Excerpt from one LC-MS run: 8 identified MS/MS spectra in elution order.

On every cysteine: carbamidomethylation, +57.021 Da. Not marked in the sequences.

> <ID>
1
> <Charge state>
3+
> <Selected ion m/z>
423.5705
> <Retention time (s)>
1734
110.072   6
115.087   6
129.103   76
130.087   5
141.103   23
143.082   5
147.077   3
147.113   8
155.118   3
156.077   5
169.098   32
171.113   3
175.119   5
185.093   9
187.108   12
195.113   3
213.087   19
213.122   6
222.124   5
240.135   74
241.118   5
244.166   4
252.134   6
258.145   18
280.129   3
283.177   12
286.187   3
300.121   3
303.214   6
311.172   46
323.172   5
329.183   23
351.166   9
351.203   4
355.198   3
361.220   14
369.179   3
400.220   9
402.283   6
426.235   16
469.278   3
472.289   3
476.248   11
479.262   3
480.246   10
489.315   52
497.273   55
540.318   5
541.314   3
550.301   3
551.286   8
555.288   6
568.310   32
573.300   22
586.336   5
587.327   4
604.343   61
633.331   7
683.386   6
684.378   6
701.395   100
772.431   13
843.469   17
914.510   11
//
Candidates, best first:
1) KEPAAAPDSVRK, probability 99%
Modified residues: none; Share of listed intensity explained: 79%; Species: Homo sapiens
Identified fragments: y6 = 701.395, y1-H2O = 129.103, b2-H2O = 240.135, y5 = 604.343, b5 = 497.273, y4 = 489.315, int PAAA = 311.172, b3-H2O^2 = 169.098, b6 = 568.310, int PD = 213.087, b2 = 258.145, y8 = 843.469, b4 = 426.235, y7 = 772.431, int SV = 187.108, y9 = 914.510, b5-NH3 = 480.246, int PD-CO = 185.093, y1 = 147.113, b6-NH3 = 551.286, y6-H2O = 683.386, y3 = 402.283, y2 = 303.214, int AA-CO = 115.087, int PDSVR = 555.288, b2-NH3 = 241.118, y1-NH3 = 130.087, y5-H2O = 586.336, int AA = 143.082, a6 = 540.318, y6^2 = 351.203, y2-NH3 = 286.187, int PDS = 300.121, int EPAA = 369.179, y4-NH3 = 472.289, b6-H2O = 550.301, b5-H2O = 479.262, a5 = 469.278, b3 = 355.198

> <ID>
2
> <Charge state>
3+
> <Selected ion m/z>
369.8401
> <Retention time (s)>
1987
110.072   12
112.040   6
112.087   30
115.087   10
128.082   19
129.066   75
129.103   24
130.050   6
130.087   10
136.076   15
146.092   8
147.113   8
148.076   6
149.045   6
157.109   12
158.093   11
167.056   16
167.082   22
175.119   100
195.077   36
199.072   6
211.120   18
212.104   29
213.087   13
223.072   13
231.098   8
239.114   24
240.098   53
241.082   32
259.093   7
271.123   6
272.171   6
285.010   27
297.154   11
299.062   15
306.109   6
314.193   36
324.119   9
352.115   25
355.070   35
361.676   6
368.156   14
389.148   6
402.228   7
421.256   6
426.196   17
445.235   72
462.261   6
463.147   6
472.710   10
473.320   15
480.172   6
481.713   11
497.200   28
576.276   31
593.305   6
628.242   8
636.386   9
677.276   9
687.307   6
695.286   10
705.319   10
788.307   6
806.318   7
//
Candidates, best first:
1) QQEEMMRR, probability 99%
Modified residues: none; Share of listed intensity explained: 43%; Species: Homo sapiens
Identified fragments: y1 = 175.119, y3-NH3 = 445.235, b2-NH3 = 240.098, y2-NH3 = 314.193, y4-NH3 = 576.276, imm(R-NH3) = 112.087, b4-H2O = 497.200, b2-H2O = 239.114, y6^2 = 426.196, b3-H2O = 368.156, y1-H2O = 157.109, y7-NH3^2 = 481.713, y4^2 = 297.154, y1-NH3 = 158.093, y5-NH3 = 705.319, b5-H2O = 628.242, y3 = 462.261, y5^2 = 361.676, y4 = 593.305

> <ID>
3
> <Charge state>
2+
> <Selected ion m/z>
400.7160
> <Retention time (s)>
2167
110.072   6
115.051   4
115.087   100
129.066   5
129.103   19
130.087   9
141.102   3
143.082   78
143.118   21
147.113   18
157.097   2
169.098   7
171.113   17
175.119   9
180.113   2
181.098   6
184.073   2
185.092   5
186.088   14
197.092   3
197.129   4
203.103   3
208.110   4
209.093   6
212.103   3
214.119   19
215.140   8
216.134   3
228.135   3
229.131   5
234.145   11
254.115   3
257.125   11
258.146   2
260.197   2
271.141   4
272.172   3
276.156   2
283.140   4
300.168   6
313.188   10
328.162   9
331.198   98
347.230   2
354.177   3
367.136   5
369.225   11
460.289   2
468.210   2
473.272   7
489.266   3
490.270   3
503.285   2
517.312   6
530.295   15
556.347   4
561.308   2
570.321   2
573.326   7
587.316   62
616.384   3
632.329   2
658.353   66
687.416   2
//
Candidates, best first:
1) (+43.01)-VAGGAAPSK, probability 99%
Modified residues: carbamylation on the N-terminus; Share of listed intensity explained: 77%; Species: Homo sapiens
Identified fragments: a1 = 115.087, y3 = 331.198, b1 = 143.082, y8 = 658.353, y7 = 587.316, b2 = 214.119, y1-H2O = 129.103, y1 = 147.113, y6 = 530.295, int AGG = 186.088, y2 = 234.145, int AGGA = 257.125, y3-H2O = 313.188, b4 = 328.162, y1-NH3 = 130.087, int AP = 169.098, y5 = 473.272, a4 = 300.168, int PS = 185.092, int AG = 129.066, b3 = 271.141, int GG = 115.051, y2-H2O = 216.134, y5-H2O^2 = 228.135, int AP-CO = 141.102, int PS-CO = 157.097

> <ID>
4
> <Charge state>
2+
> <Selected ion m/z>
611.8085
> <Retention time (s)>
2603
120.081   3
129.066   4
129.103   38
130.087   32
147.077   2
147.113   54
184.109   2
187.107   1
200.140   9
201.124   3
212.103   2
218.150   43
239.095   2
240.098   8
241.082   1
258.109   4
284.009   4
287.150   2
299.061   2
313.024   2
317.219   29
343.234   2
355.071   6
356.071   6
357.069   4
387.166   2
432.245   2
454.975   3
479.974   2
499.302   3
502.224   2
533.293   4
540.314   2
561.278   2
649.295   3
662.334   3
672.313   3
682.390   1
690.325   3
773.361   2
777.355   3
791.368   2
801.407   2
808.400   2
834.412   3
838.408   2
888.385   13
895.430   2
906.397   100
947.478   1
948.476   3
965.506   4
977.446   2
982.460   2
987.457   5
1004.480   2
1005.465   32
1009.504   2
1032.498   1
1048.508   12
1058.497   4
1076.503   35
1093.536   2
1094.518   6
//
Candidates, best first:
1) EQFRETDVAK, probability 99%
Modified residues: none; Share of listed intensity explained: 84%; Species: Homo sapiens
Identified fragments: b7 = 906.397, y1 = 147.113, y2 = 218.150, y1-H2O = 129.103, b9 = 1076.503, b8 = 1005.465, y1-NH3 = 130.087, y3 = 317.219, b7-H2O = 888.385, a9 = 1048.508, y2-H2O = 200.140, b2-H2O = 240.098, b8-H2O = 987.457, b9-H2O = 1058.497, b2 = 258.109, y8 = 965.506, y5 = 533.293, imm(F) = 120.081, b5-H2O = 672.313, y6 = 662.334, b5 = 690.325, y2-NH3 = 201.124, y8-NH3 = 948.476, int RETD = 502.224, b4 = 561.278, b6-H2O = 773.361, y4 = 432.245, b3-H2O = 387.166, b6 = 791.368, y7-NH3 = 801.407, b2-NH3 = 241.082

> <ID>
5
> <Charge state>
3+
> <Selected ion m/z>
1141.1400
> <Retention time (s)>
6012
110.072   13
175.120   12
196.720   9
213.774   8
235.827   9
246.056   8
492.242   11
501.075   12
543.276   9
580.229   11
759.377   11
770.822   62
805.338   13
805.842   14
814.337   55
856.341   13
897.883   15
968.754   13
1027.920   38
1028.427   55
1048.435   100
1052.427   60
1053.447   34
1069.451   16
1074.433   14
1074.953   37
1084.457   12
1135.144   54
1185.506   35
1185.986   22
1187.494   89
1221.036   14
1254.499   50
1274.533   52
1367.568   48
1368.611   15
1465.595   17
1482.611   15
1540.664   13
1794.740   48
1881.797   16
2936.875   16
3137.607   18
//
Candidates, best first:
1) SEDADRCTLPEHESPSQDISDACEAESTER, probability 90%
Modified residues: only the fixed ones; Share of listed intensity explained: 77%; Species: Homo sapiens
Identified fragments: b9 = 1048.435, y21^2 = 1187.494, b13^2 = 770.822, y9 = 1052.427, b14^2 = 814.337, b18^2 13C = 1028.427, p-H2O^3 = 1135.144, b11 = 1274.533, y11 = 1254.499, y12 = 1367.568, y16 = 1794.740, b18^2 = 1027.920, b21^2 = 1185.506, b26^2 = 1465.595, y17 = 1881.797, y16^2 = 897.883, y13 = 1482.611, y14^2 = 805.842, b22^2 = 1221.036, y19^2 = 1074.433, b14-H2O^2 = 805.338, imm(H) = 110.072, y1 = 175.120, b19^2 = 1084.457, y4 = 492.242

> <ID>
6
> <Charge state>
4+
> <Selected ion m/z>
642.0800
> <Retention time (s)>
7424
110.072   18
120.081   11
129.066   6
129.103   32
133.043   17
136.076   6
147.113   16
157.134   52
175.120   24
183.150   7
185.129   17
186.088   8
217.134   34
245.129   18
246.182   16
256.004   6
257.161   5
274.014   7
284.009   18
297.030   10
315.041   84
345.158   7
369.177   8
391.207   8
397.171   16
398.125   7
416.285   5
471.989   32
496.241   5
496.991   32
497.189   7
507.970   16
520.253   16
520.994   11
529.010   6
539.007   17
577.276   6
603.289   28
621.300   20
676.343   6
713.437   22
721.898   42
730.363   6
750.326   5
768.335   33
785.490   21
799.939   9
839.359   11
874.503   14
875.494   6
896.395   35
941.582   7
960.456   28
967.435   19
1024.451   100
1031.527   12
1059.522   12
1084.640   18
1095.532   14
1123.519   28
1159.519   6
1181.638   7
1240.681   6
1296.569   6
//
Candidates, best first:
1) RAYETM(+15.99)AGAGVPFSANGRPLASGIR, probability 90%
Modified residues: oxidation on M6; Share of listed intensity explained: 42%; Species: Homo sapiens
Identified fragments: b10 = 1024.451, y14^2 = 721.898, b8 = 896.395, b6 = 768.335, b10-CH4SO = 960.456, b11 = 1123.519, b5-H2O = 603.289, y1 = 175.120, y7 = 713.437, b5 = 621.300, b9 = 967.435, b4 = 520.253, a11 = 1095.532, b11-CH4SO = 1059.522, imm(F) = 120.081, y16^2 = 799.939, int GAG = 186.088, b3 = 391.207, y12-NH3 = 1181.638, imm(Y) = 136.076, b6-H2O = 750.326

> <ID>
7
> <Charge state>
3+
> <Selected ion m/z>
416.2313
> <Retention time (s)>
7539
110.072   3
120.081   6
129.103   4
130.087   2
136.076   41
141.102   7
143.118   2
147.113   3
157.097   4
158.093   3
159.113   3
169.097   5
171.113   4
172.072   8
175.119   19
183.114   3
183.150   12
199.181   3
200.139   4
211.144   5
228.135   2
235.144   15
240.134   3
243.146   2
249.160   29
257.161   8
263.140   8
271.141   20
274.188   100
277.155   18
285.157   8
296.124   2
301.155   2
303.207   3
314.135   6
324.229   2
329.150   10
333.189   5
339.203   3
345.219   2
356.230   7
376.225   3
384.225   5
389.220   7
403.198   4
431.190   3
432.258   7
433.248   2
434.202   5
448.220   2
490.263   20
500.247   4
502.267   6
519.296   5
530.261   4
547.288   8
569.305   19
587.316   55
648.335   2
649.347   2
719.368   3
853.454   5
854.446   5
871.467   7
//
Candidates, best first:
1) IYVGNLPTDVR, probability 99%
Modified residues: none; Share of listed intensity explained: 79%; Species: Homo sapiens
Identified fragments: y2 = 274.188, y5 = 587.316, imm(Y) = 136.076, a2 = 249.160, int VGN = 271.141, y4 = 490.263, y1 = 175.119, y5-H2O = 569.305, b2 = 277.155, int YV-CO = 235.144, int LP-CO = 183.150, b5 = 547.288, y5-H2O^2 = 285.157, int GN = 172.072, int YV = 263.140, y2-NH3 = 257.161, y8 = 871.467, int PTD = 314.135, int LP = 211.144, a5 = 519.296, y8-NH3 = 854.446, int VGNL = 384.225, int YVGN = 434.202, y8-H2O = 853.454, int VG-CO = 129.103, int VG = 157.097, int NL-CO = 200.139, b5-NH3 = 530.261, y1-NH3 = 158.093, b3 = 376.225, int NL = 228.135, b4 = 433.248, int PTD-H2O = 296.124

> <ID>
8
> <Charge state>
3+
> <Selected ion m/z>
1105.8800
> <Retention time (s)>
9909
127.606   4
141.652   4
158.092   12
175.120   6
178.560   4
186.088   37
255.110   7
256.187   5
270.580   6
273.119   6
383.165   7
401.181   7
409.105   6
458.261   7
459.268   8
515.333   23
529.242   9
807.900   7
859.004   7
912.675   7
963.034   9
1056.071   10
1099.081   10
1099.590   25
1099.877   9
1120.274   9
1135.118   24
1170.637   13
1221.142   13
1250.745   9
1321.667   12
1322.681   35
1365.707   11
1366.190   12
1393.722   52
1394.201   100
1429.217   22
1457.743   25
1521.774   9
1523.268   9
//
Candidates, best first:
1) NASQGAGSSDTAASGESTGSGQ(+0.98)RPPTIVLDLQVR, probability 85%
2) NASQGAGSSDTAASGESTGSGQRPPTIVLDLQVR isolated at M+1, probability 5%
Either deamidation, or the instrument picked a heavier isotope.
Modified residues: deamidation on Q22; Share of listed intensity explained: 56%; Species: Homo sapiens
Identified fragments (top candidate): y28^2 = 1394.201, b2 = 186.088, y21^2 = 1099.590, y22^2 = 1135.118, y4 = 515.333, y24^2 = 1221.142, y23^2 = 1170.637, a2 = 158.092, y27^2 = 1365.707, y20^2 = 1056.071, y18^2 = 963.034, y11 = 1250.745, b6 = 529.242, p-H2O^3 = 1099.877, b3-H2O = 255.110, b4-H2O = 383.165, b4 = 401.181, b3 = 273.119, y1 = 175.120

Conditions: The sample was obtained from Homo sapiens. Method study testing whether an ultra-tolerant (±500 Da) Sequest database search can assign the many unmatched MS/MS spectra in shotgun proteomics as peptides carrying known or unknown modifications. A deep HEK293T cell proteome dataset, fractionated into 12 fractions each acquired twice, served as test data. Sample conditions: strain: HEK293T; material: cells; method: Q Exactive, data-dependent MS/MS. Digestion of the proteins employed trypsin. Ion dissociation was performed by HCD.